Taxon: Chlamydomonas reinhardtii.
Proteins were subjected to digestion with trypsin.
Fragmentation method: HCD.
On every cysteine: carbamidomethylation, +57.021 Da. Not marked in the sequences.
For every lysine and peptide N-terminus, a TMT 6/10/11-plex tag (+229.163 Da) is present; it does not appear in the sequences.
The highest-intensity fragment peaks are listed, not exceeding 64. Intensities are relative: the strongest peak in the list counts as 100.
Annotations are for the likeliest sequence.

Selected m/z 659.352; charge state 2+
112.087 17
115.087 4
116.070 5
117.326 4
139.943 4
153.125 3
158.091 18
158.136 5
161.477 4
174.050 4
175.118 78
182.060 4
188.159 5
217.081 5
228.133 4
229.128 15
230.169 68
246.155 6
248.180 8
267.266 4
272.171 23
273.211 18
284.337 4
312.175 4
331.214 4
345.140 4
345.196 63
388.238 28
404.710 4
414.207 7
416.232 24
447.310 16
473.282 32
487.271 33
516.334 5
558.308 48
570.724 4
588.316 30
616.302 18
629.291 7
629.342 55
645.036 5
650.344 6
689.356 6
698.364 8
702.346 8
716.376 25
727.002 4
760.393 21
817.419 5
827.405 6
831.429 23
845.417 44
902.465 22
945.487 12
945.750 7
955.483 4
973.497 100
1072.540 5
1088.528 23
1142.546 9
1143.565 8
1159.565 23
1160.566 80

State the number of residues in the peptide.
Residue count: 11.

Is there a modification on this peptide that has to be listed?
No, there is none to report.

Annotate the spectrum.
175.118 = y1, 246.155 = y2, 473.282 = y4, 689.356 = y6, 760.393 = y7, 831.429 = y8, 902.465 = y9, 345.196 = b1, 416.232 = b2, 487.271 = b3, 558.308 = b4, 629.342 = b5, 716.376 = b6, 845.417 = b7, 1072.540 = b9, 158.091 = y1-NH3, 229.128 = y2-NH3, 698.364 = b6-H2O, 827.405 = b7-H2O, 388.238 = a2, 817.419 = a7, 650.344 = p-H2O^2+, 217.081 = int(SE), 228.133 = int(QV), 345.140 = int(SEQ), 112.087 = imm. R-NH3, 230.169 = tag ion

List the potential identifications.
DAAAASEQVAR
Match confidence: 0.99

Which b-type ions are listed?
b1, b2, b3, b4, b5, b6, b7 and b9.